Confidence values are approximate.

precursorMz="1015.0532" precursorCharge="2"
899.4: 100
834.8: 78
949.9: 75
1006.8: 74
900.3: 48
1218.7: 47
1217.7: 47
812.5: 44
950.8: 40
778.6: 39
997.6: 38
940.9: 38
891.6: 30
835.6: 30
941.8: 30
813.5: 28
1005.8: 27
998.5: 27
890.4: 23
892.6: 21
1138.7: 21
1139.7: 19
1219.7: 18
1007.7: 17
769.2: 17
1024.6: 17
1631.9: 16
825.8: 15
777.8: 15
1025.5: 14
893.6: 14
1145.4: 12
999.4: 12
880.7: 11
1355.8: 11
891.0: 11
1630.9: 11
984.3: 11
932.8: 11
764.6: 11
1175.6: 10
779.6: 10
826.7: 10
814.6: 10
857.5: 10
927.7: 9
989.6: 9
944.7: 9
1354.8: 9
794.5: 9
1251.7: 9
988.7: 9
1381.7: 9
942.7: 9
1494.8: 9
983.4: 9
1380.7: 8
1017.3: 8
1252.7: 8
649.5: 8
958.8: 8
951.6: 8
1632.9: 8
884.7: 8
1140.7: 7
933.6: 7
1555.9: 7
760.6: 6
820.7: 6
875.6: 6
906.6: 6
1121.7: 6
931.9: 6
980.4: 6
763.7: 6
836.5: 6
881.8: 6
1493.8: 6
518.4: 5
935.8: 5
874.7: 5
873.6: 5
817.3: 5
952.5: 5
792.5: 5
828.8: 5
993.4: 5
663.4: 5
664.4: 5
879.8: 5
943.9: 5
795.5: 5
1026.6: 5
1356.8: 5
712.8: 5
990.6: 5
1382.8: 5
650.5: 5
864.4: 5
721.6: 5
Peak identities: 518.4 -> b5-H2O | 649.5 -> b6 | 760.6 -> b7-H2O | 778.6 -> b7 | 779.6 -> b7 iso1 | 794.5 -> y7-H2O | 812.5 -> y7 | 813.5 -> y7 iso1 | 834.8 -> b15^2 | 873.6 -> b8-H2O | 874.7 -> b8-NH3 | 891.6 -> b8 | 892.6 -> b8 iso1 | 988.7 -> b9-NH3 | 1024.6 -> y9 | 1121.7 -> y10-NH3 | 1138.7 -> y10 | 1217.7 -> b11 | 1251.7 -> y11 | 1252.7 -> y11 iso1 | 1354.8 -> b12 | 1380.7 -> y12 | 1381.7 -> y12 iso1 | 1493.8 -> y13 | 1630.9 -> y14
Call: AAKKHLEINPDHSIIETL (confidence 99%)
Elemental formula: C90H149N25O28
Monoisotopic mass: 2028.1004 Da
Share of listed intensity explained: 28%
Cleavages seen: 9 of 17
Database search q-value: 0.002
Source protein: Heat shock protein HSP 90-alpha (HSP90AA1, P07900)
Residues: 629-646
Precursor neutral mass: 2028.092 Da
Cleavage: one end was not made by the enzyme
Stretches of unproven order: A1-K4, P10-D11, S13-I15, E16-L18

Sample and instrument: Source species: Homo sapiens. Sample conditions: strain: MCF-10A; material: cells, GFP-CELF1 immunoprecipitate gel band; genotype: overexpression of GFP-tagged wild-type CELF1; extract: chymotrypsin digest. Digestion: chymotrypsin. The spectra come from Orbitrap Fusion Lumos, and fragmentation was by CID. Low-resolution MS/MS; allow 0.5 m/z on fragment masses.